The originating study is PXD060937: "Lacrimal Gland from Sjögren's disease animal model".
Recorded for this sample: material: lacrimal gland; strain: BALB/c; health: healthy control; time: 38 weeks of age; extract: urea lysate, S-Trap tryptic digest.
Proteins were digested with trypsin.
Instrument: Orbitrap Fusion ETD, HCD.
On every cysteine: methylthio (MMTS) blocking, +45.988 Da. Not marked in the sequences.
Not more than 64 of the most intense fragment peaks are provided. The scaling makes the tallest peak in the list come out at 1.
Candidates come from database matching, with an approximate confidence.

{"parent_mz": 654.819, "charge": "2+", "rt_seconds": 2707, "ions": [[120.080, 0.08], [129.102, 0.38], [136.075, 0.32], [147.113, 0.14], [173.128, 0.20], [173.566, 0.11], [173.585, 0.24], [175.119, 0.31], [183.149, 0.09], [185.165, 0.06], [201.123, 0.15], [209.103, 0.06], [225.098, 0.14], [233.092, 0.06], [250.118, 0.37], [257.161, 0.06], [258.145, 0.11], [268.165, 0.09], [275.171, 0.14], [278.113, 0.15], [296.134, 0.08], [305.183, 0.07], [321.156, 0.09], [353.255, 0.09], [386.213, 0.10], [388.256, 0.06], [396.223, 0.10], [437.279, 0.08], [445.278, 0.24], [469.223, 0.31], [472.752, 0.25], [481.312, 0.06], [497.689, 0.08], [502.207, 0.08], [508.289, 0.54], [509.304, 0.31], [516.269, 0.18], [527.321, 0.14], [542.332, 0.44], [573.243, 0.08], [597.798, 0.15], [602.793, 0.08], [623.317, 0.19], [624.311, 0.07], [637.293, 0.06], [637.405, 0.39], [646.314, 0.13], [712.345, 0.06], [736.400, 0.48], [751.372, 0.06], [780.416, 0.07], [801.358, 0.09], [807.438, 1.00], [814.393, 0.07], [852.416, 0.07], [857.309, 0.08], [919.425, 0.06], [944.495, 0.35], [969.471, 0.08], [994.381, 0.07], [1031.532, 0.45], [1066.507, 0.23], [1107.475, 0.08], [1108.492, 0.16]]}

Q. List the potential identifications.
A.
1. NYSHALDGLYR (0.99)

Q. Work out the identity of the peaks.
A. [(136.075, "Y immonium"), (175.119, "y1"), (209.103, "internal HA"), (225.098, "internal SH"), (250.118, "a2"), (278.113, "b2"), (296.134, "internal SHA"), (321.156, "y2-NH3"), (472.752, "y8^2"), (502.207, "b4"), (508.289, "y4"), (516.269, "y9^2"), (573.243, "b5"), (597.798, "y10^2"), (623.317, "y5"), (646.314, "precursor-NH3^2"), (736.400, "y6"), (801.358, "b7"), (807.438, "y7"), (944.495, "y8"), (1031.532, "y9")]

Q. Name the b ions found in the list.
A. b2, b4, b5 and b7.

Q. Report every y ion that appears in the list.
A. y1, y4, y5, y6, y7, y8, y9 and y10.

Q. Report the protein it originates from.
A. Mitochondrial dicarboxylate carrier (Slc25a10, Q9QZD8), residues 139 to 149.